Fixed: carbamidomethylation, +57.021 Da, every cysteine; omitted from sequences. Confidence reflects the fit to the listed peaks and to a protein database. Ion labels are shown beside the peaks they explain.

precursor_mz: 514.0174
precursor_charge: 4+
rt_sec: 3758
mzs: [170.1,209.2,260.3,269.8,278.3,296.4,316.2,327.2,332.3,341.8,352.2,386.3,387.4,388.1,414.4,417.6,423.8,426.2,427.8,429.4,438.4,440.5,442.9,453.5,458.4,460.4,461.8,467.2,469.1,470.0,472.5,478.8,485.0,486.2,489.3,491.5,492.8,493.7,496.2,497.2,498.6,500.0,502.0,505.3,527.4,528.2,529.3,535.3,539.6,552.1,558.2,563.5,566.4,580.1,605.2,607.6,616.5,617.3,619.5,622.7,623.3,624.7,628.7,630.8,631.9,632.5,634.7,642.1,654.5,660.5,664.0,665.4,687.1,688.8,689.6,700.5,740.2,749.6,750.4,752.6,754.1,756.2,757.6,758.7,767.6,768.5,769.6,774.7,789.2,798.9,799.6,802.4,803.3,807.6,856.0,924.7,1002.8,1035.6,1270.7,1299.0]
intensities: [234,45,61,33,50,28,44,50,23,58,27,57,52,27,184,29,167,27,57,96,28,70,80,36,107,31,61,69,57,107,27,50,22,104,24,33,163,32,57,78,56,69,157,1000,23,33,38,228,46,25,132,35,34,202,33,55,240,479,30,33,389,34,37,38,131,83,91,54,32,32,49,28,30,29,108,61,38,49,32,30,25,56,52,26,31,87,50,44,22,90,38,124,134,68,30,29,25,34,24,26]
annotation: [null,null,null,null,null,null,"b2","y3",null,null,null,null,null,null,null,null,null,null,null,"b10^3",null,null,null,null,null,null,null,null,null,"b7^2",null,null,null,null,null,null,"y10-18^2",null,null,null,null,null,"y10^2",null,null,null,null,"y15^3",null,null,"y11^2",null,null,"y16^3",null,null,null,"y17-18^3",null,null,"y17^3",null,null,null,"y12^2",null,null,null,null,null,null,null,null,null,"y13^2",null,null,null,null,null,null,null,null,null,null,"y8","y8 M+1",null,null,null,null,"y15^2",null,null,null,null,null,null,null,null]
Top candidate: WEK(+6.02)PEDFIPHGGDVLSSK(+6.02) [firm]
Modifications: a heavy SILAC label on K3 and a heavy SILAC label on K18
Chemical formula: C81[13C]12H137N23O29
Calculated mass: 2052.0355 Da
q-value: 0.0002
Protein match: WW domain-binding protein 4 (Wbp4, Q61048)
Species: Mus musculus

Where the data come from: The sample is from Mus musculus. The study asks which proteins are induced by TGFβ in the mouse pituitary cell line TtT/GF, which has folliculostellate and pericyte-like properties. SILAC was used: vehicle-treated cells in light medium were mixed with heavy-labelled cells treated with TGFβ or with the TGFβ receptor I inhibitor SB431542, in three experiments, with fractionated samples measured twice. Sample conditions: strain: TtT/GF; material: cultured cells; silac mix: vehicle (light) and TGFβ (heavy); fraction: fraction 5. Protease used: trypsin. The mass spectrometer used for acquisition was LTQ Orbitrap. Fragment masses are of low resolution, good to about 0.5 m/z.